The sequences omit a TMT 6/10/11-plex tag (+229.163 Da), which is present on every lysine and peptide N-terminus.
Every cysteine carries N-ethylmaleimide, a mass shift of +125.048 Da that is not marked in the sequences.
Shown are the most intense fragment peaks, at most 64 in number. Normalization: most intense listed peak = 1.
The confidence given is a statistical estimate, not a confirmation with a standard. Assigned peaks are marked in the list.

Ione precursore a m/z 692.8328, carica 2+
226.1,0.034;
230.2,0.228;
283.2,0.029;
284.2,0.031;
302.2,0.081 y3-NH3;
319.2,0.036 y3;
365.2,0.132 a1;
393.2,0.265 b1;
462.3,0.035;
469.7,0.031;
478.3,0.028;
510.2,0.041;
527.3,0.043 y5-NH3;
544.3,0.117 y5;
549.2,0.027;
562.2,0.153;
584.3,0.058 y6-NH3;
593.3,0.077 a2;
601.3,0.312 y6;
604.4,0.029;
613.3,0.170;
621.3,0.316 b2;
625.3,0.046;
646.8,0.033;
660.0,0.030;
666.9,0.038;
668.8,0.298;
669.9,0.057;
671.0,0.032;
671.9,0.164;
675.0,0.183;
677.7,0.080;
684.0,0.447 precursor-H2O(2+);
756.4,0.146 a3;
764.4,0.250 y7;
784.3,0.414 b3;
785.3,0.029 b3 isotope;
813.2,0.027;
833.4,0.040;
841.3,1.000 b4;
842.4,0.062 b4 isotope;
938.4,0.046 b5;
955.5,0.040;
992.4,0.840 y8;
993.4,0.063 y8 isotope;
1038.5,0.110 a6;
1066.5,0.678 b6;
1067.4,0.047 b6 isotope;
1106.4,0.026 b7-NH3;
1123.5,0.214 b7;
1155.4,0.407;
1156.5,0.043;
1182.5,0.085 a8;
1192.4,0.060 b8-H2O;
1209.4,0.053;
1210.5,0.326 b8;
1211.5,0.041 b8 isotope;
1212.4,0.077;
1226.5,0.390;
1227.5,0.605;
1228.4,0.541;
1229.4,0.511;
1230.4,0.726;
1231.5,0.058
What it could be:
- YCYGPQGSR, 99%
Elemental formula: C58[13C]4H90N15[15N]O18S; Monoisotopic mass: 1383.6444 Da; Backbone bonds with an ion: 8 of 8; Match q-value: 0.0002; Species: Mus musculus; Neutral mass: 1383.651 Da

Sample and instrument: Sample from Mus musculus. The digest was prepared with trypsin. Acquisition details: instrument LTQ Orbitrap Velos, fragmentation CID. Fragments were measured at unit resolution, so match them within 0.5 m/z.